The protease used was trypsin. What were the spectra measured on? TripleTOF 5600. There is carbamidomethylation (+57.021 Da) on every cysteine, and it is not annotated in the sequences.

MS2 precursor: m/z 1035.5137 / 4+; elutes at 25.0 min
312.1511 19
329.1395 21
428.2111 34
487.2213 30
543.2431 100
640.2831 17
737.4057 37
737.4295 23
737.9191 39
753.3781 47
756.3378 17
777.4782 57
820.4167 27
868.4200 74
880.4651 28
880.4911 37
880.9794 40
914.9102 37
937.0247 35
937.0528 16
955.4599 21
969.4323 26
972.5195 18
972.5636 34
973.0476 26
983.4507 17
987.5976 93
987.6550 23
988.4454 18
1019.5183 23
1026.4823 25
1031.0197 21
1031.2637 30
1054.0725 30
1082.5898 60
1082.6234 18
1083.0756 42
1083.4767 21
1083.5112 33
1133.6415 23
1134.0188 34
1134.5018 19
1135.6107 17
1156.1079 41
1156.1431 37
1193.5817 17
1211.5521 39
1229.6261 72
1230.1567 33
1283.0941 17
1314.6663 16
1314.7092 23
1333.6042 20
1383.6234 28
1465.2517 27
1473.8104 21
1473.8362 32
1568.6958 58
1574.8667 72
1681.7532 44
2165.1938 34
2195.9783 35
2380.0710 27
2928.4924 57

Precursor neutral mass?
4138.026 Da, from (m/z − 1.00728) × 4.

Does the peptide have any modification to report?
Yes. The peptide carries the following: oxidation on M19 and oxidation on M31.

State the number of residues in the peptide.
Residue count: 40.

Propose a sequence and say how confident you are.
{"VEGAADPLDSQGAGDQGLM[Oxidation]FGYAINATPELM[Oxidation]PLPIALAHR": "firm"}

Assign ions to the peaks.
- 428.2111: b5
- 487.2213: int(PELM[Oxidation])
- 543.2431: b6
- 640.2831: b7
- 737.4057: y13^2+
- 753.3781: b8
- 777.4782: y7
- 868.4200: b9
- 880.4911: y16^2+
- 937.0247: y17^2+
- 987.5976: y9
- 1019.5183: y29^3+
- 1031.0197: precursor-H2O^4+
- 1031.2637: precursor-NH3^4+
- 1054.0725: y19^2+
- 1082.5898: y20^2+
- 1083.5112: b11
- 1156.1079: y21^2+
- 1211.5521: b13
- 1229.6261: y22^2+
- 1314.6663: y24^2+
- 1383.6234: b15
- 1473.8362: y13
- 1568.6958: b17
- 1574.8667: y14
- 1681.7532: b18
- 2195.9783: b22
- 2380.0710: b24
- 2928.4924: y27